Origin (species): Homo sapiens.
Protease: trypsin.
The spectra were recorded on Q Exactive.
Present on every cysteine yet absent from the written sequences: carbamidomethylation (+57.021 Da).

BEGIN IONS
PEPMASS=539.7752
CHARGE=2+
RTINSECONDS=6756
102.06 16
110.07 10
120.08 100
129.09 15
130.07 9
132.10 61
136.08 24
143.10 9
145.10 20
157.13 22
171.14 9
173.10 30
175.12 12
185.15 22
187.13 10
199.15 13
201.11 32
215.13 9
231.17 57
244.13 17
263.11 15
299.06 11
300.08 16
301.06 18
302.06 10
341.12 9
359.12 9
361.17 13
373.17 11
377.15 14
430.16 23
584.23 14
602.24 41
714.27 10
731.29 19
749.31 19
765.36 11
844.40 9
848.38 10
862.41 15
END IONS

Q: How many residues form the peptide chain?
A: 10 residues long.

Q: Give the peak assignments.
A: 132.10: y1, 231.17: y2, 244.13: b3, 373.17: b4, 602.24: b6, 749.31: b7, 848.38: b8, 584.23: b6-H2O, 731.29: b7-H2O, 145.10: a2, 359.12: internal END, 377.15: internal NDF, 102.06: Imm-E, 120.08: Imm-F

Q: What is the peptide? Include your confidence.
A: {"TAAENDFVVL": "99%"}

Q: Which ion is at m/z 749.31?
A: The ion b7 accounts for m/z 749.31: the first 7 residues (TAAENDF), charge 1+.